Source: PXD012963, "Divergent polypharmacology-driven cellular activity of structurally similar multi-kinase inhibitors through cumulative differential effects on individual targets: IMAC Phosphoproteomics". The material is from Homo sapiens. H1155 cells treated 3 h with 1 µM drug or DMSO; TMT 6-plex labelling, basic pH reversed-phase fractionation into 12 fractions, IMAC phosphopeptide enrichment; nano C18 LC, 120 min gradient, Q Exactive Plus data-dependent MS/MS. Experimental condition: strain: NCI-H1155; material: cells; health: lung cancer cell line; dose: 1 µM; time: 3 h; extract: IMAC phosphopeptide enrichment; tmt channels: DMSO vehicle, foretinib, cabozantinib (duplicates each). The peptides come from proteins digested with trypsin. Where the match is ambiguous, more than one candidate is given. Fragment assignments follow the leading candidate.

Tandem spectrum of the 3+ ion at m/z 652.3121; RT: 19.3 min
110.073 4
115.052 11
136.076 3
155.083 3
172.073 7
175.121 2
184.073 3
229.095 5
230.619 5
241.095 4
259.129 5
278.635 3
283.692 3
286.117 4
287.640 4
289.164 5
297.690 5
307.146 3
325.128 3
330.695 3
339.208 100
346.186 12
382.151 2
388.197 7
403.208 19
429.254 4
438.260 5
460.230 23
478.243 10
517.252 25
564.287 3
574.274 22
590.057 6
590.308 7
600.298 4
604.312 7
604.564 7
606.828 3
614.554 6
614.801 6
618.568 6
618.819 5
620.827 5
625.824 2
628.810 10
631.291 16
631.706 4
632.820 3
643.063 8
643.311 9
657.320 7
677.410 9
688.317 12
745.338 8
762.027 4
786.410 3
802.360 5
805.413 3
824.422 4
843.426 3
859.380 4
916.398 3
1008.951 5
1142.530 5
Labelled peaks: 175.121 y1, 289.164 y3, 346.186 y4, 403.208 y5, 460.230 y6, 230.619 y6 2+, 574.274 y7, 287.640 y7 2+, 631.291 y8, 172.073 internal GGG, 229.095 internal GNG, 286.117 internal GNGG
Putative IDs: {"(+42.01)-M(+15.99)AAVAAT(+79.97)AAAK(+229.16)GNGGGGGR": "90%"}
PTMs: acetylation on the N-terminus, oxidation on M1, phosphorylation on T7 and a TMT 6/10/11-plex tag on K11
Protein match: Very-long-chain (3R)-3-hydroxyacyl-CoA dehydratase 2 (HACD2, Q6Y1H2)
Location: 1-19
Measured neutral mass: 1953.914 Da
Order taken from the database: M1-K11